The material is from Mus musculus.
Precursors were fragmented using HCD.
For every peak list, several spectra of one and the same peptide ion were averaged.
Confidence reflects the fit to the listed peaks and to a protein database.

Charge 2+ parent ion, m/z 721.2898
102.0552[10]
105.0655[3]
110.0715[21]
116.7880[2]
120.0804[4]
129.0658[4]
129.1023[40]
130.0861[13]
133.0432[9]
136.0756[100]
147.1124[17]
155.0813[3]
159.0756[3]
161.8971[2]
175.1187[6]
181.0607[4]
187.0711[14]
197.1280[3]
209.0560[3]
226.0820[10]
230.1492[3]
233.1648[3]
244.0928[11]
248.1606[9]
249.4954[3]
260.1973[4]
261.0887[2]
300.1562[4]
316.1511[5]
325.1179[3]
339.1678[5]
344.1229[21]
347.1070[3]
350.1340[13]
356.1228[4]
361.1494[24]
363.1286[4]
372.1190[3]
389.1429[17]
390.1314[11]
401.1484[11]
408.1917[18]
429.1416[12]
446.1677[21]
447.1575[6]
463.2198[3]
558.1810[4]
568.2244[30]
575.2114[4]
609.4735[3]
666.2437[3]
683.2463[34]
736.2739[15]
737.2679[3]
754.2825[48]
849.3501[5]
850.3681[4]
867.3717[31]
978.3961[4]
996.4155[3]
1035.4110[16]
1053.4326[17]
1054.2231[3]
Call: E[-18.0106]NYGELADC[+57.0215]C[+57.0215]TK
Match probability: 0.99
PTMs: cyclisation to pyroglutamate on E1, carbamidomethylation on C9 and carbamidomethylation on C10
Molecular formula: C58H88N16O23S2
Theoretical neutral mass: 1440.5650 Da
Source protein: Albumin (Alb, P07724)
Residues: 106-117
Stretches of unproven order: E1-N2
Peak assignments: y1 +K 147.1124 | y2 +T 248.1606 | y3 +C[+57.0215] 408.1917 | y4 +C[+57.0215] 568.2244 | y5 +D 683.2463 | y6 +A 754.2825 | y7 +L 867.3717 | y8 +E 996.4155 | y9 +G 1053.4326 | b2 +E[-18.0106]N 226.0820 | b3 +Y 389.1429 | b4 +G 446.1677 | b5 +E 575.2114 | y1-H2O 129.1023 | y1-NH3 130.0861 | y2-H2O 230.1492 | y6-H2O 736.2739 | y6-NH3 737.2679 | y7-H2O 849.3501 | y8-H2O 978.3961 | y9-H2O 1035.4110 | b2-NH3 209.0560 | b3-NH3 372.1190 | b4-NH3 429.1416 | b5-NH3 558.1810 | a3 361.1494 | internal GE-CO 159.0756 | internal GE 187.0711 | internal GEL 300.1562 | internal ADC[+57.0215] 347.1070 | internal YGE 350.1340 | internal YGEL 463.2198 | immonium E 102.0552 | immonium C(cam) 133.0432 | immonium Y 136.0756